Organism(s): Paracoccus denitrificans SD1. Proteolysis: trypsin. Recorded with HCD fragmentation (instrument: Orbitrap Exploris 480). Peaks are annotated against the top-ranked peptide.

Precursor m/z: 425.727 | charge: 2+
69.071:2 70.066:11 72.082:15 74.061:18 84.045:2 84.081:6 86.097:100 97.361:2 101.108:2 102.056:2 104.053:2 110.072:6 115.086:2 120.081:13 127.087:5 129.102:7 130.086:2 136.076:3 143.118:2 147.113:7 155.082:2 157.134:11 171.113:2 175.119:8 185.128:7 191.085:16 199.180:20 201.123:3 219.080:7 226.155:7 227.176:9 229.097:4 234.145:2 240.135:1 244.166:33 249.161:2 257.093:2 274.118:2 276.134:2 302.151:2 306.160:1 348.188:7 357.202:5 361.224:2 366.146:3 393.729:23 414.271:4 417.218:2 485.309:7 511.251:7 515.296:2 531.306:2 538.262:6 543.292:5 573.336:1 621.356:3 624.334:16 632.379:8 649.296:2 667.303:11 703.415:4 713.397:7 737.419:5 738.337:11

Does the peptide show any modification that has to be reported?
Yes (oxidation on M1).

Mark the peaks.
y1 = 147.113 | y2 = 244.166 | y4 = 414.271 | y5 = 485.309 | y6 = 632.379 | y7 = 703.415 | b2 = 219.080 | b3 = 366.146 | y1-H2O = 129.102 | y1-NH3 = 130.086 | y2-H2O = 226.155 | b2-CH4SO = 155.082 | b3-CH4SO = 302.151 | b6-CH4SO = 543.292 | a2 = 191.085 | precursor-CH4SO²⁺ = 393.729 | precursor-NH3²⁺ = 417.218 | internal GL-CO = 143.118 | internal GL = 171.113 | internal FAG = 276.134 | immonium P = 70.066 | immonium K-NH3 = 84.081 | immonium L/I = 86.097 | immonium K = 101.108 | immonium M = 104.053 | immonium F = 120.081

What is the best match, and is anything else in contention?
M(ox)AFAGLPK (0.99)
Looks chimeric with: ILLYGGSK (2+), giving b2 = 227.176 | y2 = 234.145 | y4 = 348.188 | y5 = 511.251 | y6 = 624.334 | y7 = 737.419